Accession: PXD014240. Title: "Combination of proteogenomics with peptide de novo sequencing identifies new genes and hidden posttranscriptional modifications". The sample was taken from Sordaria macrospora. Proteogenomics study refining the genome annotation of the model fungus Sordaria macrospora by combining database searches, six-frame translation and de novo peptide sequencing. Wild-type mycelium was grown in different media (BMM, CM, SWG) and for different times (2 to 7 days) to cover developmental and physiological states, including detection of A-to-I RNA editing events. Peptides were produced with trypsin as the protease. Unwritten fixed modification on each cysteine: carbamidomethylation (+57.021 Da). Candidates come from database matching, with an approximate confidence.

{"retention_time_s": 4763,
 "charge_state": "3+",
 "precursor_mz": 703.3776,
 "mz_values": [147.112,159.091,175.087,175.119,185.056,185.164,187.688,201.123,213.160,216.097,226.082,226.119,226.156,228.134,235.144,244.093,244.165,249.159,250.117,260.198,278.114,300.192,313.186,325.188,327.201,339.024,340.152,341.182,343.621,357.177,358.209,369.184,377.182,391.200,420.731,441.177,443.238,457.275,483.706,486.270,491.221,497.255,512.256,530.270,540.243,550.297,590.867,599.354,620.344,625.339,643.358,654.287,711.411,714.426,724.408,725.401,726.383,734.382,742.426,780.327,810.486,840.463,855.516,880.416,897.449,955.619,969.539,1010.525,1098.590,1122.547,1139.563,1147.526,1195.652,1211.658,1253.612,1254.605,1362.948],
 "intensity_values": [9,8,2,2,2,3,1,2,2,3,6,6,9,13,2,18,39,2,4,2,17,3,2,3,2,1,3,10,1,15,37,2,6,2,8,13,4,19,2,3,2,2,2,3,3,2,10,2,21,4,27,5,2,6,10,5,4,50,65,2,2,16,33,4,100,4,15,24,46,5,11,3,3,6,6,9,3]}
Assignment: KQWSLVINELYNYVNPK (prob. 99%)
Mods: none | Chemical formula: C99H150N24O27 | Monoisotopic mass: 2107.1102 Da | Precursor error: +0.4 ppm | Matched intensity: 86% | Cleavages seen: 14 of 16 | Observed mass: 2107.111 Da | Stretches of unproven order: K1-W3
Peak annotations: y1 at 147.112; immonium W at 159.091; int. LV-CO at 185.164; int. SL at 201.123; int. LV at 213.160; int. NE-CO at 216.097; int. NE-H2O at 226.082; y2-H2O at 226.156; int. IN at 228.134; int. NE at 244.093; y2 at 244.165; int. YN-CO at 250.117; int. YN at 278.114; int. SLV at 300.192; int. VIN at 327.201; y3-NH3 at 341.182; int. INE at 357.177; y3 at 358.209; int. NYV at 377.182; int. YNY at 441.177; b3 at 443.238; y4 at 457.275; int. WSLV at 486.270; int. NYVN at 491.221; y8-NH3++ at 497.255; b4-H2O at 512.256; b4 at 530.270; int. YNYV at 540.243; y5 at 620.344; b5-H2O at 625.339; b5 at 643.358; a6 at 714.426; b6-H2O at 724.408; b6-NH3 at 725.401; y6 at 734.382; b6 at 742.426; b7 at 855.516; y7-NH3 at 880.416; y7 at 897.449; b8 at 969.539; y8 at 1010.525; b9 at 1098.590; y9-NH3 at 1122.547; y9 at 1139.563; b10 at 1211.658; y10 at 1253.612